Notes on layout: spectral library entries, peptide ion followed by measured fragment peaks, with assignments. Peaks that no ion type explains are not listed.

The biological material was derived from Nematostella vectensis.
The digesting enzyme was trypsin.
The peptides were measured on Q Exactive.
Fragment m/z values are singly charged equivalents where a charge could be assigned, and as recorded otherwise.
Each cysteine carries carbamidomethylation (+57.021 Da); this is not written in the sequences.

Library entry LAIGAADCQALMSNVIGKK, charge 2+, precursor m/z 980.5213
<peaks>
147.113; 33 [y1]
185.129; 31 [b2]
242.150; 25 [int. AIG]
313.186; 48 [int. QAL]
332.229; 56 [y3]
384.225; 28 [int. NVIG]
445.314; 26 [y4]
745.456; 42 [y7]
831.914; 58 [y16^2+]
876.493; 32 [y8]
989.586; 25 [y9]
1060.620; 43 [y10]
1348.707; 56 [y12]
1463.749; 82 [y13]
1534.763; 71 [y14]
1662.823; 28 [y16]
1775.910; 100 [y17]
</peaks>
ID confidence: 0.99

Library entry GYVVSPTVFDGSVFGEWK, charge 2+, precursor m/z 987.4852
<peaks>
136.076; 16 [Imm-Y]
147.113; 5 [y1]
159.092; 4 [Imm-W]
181.097; 4 [int. PT-18]
187.107; 5 [int. VS]
193.097; 20 [a2]
199.108; 5 [int. PT]
221.092; 43 [b2]
286.176; 5 [int. VVS]
320.160; 61 [b3]
333.192; 11 [y2]
362.170; 9 [int. VFD]
419.230; 8 [b4]
478.267; 5 [a5]
506.262; 9 [b5]
519.256; 9 [y4]
560.272; 6 [int. PTVFD]
666.325; 18 [y5]
765.386; 4 [y6]
852.418; 5 [y7]
909.445; 31 [y8]
1024.474; 18 [y9]
1171.544; 40 [y10]
1270.612; 17 [y11]
1371.654; 8 [y12]
1468.711; 100 [y13]
1555.747; 45 [y14]
</peaks>
ID confidence: 0.99

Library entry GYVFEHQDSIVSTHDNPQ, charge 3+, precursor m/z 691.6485
<peaks>
147.076; 35 [y1]
193.097; 76 [a2]
221.091; 45 [b2]
227.102; 18 [y2-17]
244.129; 100 [y2]
320.161; 14 [b3]
367.135; 13 [int. HDN]
468.184; 13 [int. HQDS]
798.339; 36 [y7]
897.407; 38 [y8]
976.414; 15 [b8]
1045.439; 30 [b9-18]
1063.442; 57 [b9]
1176.537; 28 [b10]
1715.768; 27 [b15]
1812.792; 17 [b16-17]
1829.800; 60 [b16]
</peaks>
ID confidence: 0.99